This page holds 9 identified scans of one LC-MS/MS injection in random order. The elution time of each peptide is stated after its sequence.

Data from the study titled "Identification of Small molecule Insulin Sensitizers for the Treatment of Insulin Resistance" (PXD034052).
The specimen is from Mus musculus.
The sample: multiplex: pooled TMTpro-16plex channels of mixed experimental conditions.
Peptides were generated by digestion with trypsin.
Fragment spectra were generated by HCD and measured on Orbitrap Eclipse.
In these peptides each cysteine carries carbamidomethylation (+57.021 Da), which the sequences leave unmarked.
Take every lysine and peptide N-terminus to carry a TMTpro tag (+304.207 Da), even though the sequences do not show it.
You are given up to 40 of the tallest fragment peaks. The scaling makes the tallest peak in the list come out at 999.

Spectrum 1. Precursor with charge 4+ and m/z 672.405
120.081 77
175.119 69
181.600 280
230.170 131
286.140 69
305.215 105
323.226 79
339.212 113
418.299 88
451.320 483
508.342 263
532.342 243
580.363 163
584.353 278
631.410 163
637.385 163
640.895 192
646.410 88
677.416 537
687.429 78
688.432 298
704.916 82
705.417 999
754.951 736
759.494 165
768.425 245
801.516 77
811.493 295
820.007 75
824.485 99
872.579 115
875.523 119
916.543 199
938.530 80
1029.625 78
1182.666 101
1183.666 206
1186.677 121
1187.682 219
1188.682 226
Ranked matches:
1. KSQASGIEVIQLFPEK (prob. 99%)
Interpreted peaks: imm(F) at 120.081 | whole tag at 305.215 | y3++ at 339.212 | y1 at 451.320 | y2 at 580.363 | b6++ at 584.353 | b7++ at 640.895 | y3 at 677.416 | b8++ at 705.417 | b9++ at 754.951 | b10++ at 811.493 | y4 at 824.485 | b11++ at 875.523
tR = 55.4 min

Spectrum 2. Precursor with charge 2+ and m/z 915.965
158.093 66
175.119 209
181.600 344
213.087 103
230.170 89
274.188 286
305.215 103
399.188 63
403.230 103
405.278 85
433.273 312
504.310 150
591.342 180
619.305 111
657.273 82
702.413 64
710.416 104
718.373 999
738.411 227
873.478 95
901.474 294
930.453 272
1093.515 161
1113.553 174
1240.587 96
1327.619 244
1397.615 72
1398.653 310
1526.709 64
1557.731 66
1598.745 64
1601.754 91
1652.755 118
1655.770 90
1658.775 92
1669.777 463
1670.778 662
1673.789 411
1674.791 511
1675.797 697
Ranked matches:
1. QASFYPDVSEEVR (prob. 99%)
Interpreted peaks: y1-NH3 at 158.093 | y1 at 175.119 | internal PD at 213.087 | y2 at 274.188 | whole tag at 305.215 | internal PDVS at 399.188 | y3 at 403.230 | a1 at 405.278 | b1 at 433.273 | b2 at 504.310 | b3 at 591.342 | y5 at 619.305 | internal PDVSEE at 657.273 | a4 at 710.416 | y6 at 718.373 | b4 at 738.411 | a5 at 873.478 | b5 at 901.474 | y8 at 930.453 | y9 at 1093.515 | b7 at 1113.553 | y10 at 1240.587 | y11 at 1327.619 | y12 at 1398.653 | b11 at 1557.731
tR = 24.5 min

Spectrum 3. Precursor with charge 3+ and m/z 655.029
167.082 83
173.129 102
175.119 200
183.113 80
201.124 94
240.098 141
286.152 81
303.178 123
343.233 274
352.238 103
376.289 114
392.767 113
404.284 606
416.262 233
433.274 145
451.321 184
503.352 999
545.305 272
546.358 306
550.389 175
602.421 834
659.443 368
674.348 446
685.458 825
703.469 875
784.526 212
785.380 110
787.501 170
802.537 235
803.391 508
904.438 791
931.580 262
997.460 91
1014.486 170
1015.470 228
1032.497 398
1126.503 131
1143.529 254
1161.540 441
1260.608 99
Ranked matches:
1. VVVTVEQTEEELQR (prob. 99%)
Interpreted peaks: internal VT-CO at 173.129 | y1 at 175.119 | internal VT-H2O at 183.113 | internal VT at 201.124 | y2-NH3 at 286.152 | y2 at 303.178 | a1 at 376.289 | b1 at 404.284 | y3 at 416.262 | b2 at 503.352 | y4 at 545.305 | b3 at 602.421 | y5 at 674.348 | b4-H2O at 685.458 | b4 at 703.469 | b5-H2O at 784.526 | y6-H2O at 785.380 | b5 at 802.537 | y6 at 803.391 | y7 at 904.438 | b6 at 931.580 | y8-H2O at 1014.486 | y8-NH3 at 1015.470 | y8 at 1032.497 | y9-H2O at 1143.529 | y9 at 1161.540 | y10 at 1260.608
tR = 45.7 min

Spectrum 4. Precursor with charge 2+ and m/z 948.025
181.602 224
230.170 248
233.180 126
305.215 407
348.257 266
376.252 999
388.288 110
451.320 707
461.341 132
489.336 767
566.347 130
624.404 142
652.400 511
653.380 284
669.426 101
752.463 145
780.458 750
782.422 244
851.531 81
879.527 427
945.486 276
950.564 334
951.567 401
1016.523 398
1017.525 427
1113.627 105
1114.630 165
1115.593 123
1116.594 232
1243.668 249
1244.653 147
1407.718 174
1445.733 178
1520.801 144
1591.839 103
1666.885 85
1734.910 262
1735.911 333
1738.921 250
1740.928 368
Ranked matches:
1. ALYQVAYESDK (prob. 99%)
Interpreted peaks: whole tag at 305.215 | a1 at 348.257 | b1 at 376.252 | y1 at 451.320 | a2 at 461.341 | b2 at 489.336 | y2 at 566.347 | a3 at 624.404 | b3 at 652.400 | y3 at 653.380 | a4 at 752.463 | b4 at 780.458 | y4 at 782.422 | a5 at 851.531 | b5 at 879.527 | y5 at 945.486 | b6 at 950.564 | b6 13C at 951.567 | y6 at 1016.523 | y6 13C at 1017.525 | b7 at 1113.627 | y7 at 1115.593
tR = 28.6 min

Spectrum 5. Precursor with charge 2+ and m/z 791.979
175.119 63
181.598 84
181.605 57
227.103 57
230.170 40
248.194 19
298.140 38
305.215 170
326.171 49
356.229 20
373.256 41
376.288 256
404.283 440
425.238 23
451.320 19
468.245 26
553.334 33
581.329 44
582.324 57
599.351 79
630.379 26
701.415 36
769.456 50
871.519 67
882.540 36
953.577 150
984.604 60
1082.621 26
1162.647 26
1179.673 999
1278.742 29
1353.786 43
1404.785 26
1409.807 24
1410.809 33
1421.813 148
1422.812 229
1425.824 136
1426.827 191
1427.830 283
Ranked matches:
1. VPEALGLPEVVR (prob. 99%)
Interpreted peaks: y1 at 175.119 | internal PE at 227.103 | internal PEA at 298.140 | whole tag at 305.215 | internal PEV at 326.171 | y3-NH3 at 356.229 | y3 at 373.256 | a1 at 376.288 | b1 at 404.283 | internal PEVV at 425.238 | internal PEALG at 468.245 | internal PEALGL at 581.329 | y5-NH3 at 582.324 | y5 at 599.351 | b3 at 630.379 | b4 at 701.415 | y7 at 769.456 | b6 at 871.519 | y8 at 882.540 | y9 at 953.577 | b7 at 984.604 | y10 at 1082.621 | y11-NH3 at 1162.647 | y11 at 1179.673
tR = 51.5 min

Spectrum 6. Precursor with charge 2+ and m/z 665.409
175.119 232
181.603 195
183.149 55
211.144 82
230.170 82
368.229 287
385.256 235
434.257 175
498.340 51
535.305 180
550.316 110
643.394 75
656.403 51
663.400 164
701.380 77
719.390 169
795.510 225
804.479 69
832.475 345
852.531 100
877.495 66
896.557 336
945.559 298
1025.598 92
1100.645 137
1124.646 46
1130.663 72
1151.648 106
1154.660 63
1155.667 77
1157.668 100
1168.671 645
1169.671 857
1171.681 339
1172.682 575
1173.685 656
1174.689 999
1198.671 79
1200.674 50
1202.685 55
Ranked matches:
1. ETPSLLPLR (prob. 99%)
Interpreted peaks: y1 at 175.119 | y3-NH3 at 368.229 | y3 at 385.256 | b1 at 434.257 | y4 at 498.340 | b2 at 535.305 | precursor-H2O++ at 656.403 | b4-H2O at 701.380 | b4 at 719.390 | y7 at 795.510 | a5 at 804.479 | b5 at 832.475 | y8 at 896.557 | b6 at 945.559
tR = 36.2 min

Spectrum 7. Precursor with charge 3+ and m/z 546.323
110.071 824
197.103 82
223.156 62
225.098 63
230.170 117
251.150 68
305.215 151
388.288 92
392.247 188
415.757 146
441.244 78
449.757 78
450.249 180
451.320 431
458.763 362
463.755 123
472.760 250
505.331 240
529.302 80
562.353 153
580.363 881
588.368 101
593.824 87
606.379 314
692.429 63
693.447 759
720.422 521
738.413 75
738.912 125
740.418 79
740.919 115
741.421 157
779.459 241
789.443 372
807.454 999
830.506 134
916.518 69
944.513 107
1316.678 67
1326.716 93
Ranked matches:
1. SLTNSHLEK (prob. 99%)
Interpreted peaks: imm(H) at 110.071 | internal SH-CO at 197.103 | internal HL-CO at 223.156 | internal SH at 225.098 | internal HL at 251.150 | whole tag at 305.215 | b1 at 392.247 | y4++ at 415.757 | y1 at 451.320 | b6-H2O++ at 463.755 | b6++ at 472.760 | b2 at 505.331 | b7++ at 529.302 | y2-H2O at 562.353 | y2 at 580.363 | b3-H2O at 588.368 | b8++ at 593.824 | b3 at 606.379 | a4 at 692.429 | y3 at 693.447 | b4 at 720.422 | a5 at 779.459 | b5-H2O at 789.443 | b5 at 807.454 | y4 at 830.506 | a6 at 916.518 | b6 at 944.513
tR = 8.6 min

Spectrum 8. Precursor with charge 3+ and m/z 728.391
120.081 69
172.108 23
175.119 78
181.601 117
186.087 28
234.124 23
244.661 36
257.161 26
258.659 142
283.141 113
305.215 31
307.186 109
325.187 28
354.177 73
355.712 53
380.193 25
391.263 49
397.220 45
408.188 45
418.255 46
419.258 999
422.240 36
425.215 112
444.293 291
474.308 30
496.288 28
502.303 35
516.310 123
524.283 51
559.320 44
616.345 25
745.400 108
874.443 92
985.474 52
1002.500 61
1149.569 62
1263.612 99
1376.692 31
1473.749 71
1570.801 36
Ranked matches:
1. NPPPPINFQEWDGLVR (prob. 99%)
Interpreted peaks: imm(F) at 120.081 | y1 at 175.119 | y2-NH3 at 257.161 | whole tag at 305.215 | internal PIN at 325.187 | a1 at 391.263 | b1 at 419.258 | internal PPIN at 422.240 | y4 at 444.293 | internal PPPPI at 502.303 | b2 at 516.310 | y5 at 559.320 | internal PPPPIN at 616.345 | y6 at 745.400 | y7 at 874.443 | y8-NH3 at 985.474 | y8 at 1002.500 | y9 at 1149.569 | y10 at 1263.612 | y11 at 1376.692 | y12 at 1473.749 | y13 at 1570.801
tR = 63.1 min

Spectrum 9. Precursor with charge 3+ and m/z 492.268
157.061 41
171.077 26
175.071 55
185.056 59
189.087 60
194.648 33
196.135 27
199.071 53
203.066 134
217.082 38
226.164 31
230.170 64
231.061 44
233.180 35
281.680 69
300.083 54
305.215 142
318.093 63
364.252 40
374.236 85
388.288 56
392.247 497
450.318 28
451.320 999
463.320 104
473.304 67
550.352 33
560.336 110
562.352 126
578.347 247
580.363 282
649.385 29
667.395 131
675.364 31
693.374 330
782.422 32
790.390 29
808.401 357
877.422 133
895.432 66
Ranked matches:
1. SVSDDSEK (prob. 99%)
Interpreted peaks: internal SD-CO at 175.071 | internal SD-H2O at 185.056 | internal SE-CO at 189.087 | internal SE-H2O at 199.071 | internal SD at 203.066 | internal SE at 217.082 | y1++ at 226.164 | internal DD at 231.061 | y2-H2O++ at 281.680 | internal SDD-H2O at 300.083 | whole tag at 305.215 | internal SDD at 318.093 | a1 at 364.252 | b1 at 392.247 | y1 at 451.320 | a2 at 463.320 | b2-H2O at 473.304 | a3 at 550.352 | b3-H2O at 560.336 | y2-H2O at 562.352 | b3 at 578.347 | y2 at 580.363 | y3-H2O at 649.385 | y3 at 667.395 | b4-H2O at 675.364 | b4 at 693.374 | y4 at 782.422 | b5-H2O at 790.390 | b5 at 808.401 | b6-H2O at 877.422 | b6 at 895.432
tR = 5.2 min